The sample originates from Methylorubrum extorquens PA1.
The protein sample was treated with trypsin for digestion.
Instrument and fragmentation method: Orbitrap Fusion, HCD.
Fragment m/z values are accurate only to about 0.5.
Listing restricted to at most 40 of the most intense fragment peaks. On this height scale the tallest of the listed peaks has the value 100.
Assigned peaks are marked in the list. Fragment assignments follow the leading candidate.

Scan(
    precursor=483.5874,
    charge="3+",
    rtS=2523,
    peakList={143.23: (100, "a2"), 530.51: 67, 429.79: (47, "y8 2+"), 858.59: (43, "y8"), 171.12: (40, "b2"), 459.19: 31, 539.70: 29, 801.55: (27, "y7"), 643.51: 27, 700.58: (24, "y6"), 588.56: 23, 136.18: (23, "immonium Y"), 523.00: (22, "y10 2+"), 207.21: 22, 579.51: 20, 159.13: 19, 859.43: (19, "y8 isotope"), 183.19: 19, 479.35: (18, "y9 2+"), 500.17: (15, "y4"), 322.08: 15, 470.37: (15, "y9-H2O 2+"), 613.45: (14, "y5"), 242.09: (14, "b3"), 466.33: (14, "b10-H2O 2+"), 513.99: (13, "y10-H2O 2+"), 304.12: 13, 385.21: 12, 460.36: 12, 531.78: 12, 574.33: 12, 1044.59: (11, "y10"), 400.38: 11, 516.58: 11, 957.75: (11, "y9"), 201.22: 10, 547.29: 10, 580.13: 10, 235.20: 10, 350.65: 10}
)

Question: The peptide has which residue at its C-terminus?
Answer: Arginine, R.

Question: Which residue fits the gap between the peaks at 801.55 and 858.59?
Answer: Difference 57.04, in line with glycine (G) (residue mass 57.02).

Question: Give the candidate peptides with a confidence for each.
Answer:
#1 GLAYSVGTSLTSHR - near certain, 99%

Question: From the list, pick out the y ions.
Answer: y4, y5, y6, y7, y8, y9 and y10.